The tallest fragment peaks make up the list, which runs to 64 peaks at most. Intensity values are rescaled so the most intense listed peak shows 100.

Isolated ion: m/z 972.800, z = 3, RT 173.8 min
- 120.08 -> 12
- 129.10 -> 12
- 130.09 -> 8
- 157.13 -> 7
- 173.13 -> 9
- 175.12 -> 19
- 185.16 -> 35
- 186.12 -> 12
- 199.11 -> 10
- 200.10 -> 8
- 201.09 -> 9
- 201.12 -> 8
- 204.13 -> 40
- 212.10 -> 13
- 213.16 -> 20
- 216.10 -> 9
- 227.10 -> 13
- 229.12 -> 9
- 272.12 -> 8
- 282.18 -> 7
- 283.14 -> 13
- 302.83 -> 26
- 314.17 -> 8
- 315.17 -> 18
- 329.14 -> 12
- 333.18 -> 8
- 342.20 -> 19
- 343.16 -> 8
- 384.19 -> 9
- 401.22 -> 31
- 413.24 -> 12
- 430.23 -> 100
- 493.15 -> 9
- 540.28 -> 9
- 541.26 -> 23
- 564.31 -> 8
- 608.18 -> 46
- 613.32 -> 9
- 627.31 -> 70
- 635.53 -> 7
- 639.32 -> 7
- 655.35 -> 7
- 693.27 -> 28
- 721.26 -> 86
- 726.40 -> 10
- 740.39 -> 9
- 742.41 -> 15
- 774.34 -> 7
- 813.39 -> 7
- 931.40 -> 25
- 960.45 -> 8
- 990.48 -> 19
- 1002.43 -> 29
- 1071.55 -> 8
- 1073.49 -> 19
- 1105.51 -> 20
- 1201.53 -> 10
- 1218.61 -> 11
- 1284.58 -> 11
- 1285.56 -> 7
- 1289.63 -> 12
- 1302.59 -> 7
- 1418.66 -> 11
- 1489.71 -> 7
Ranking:
1) C[Pyro-carbamidomethyl]PDHDIPLAAQTVSQMVDNVLAQPEGK | 0.70
Peak labels: 129.10 y1-H2O | 130.09 y1-NH3 | 173.13 internal TV-CO | 185.16 internal VL-CO | 186.12 y2-H2O | 199.11 internal PE-CO | 200.10 internal AQ | 201.12 internal TV | 204.13 y2 | 213.16 internal VL | 216.10 internal SQ | 227.10 internal PE | 229.12 internal DI | 282.18 internal PLA | 315.17 y6++ | 329.14 internal VDN | 333.18 y3 | 430.23 y4 | 493.15 b4 | 540.28 y5-H2O | 541.26 y5-NH3 | 608.18 b5 | 693.27 a6 | 721.26 b6 | 742.41 y7 | 931.40 b8 | 1002.43 b9 | 1073.49 b10 | 1201.53 b11 | 1284.58 b12-H2O | 1285.56 b12-NH3 | 1302.59 b12

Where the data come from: The study covers Candida albicans and Proteus mirabilis HI4320. Recorded for this sample: strain: HI4320; medium: KBM cell culture medium; treatment: none (unconditioned medium); time: 5 h. The digestion used trypsin. Mass spectrometer used: Q Exactive HF.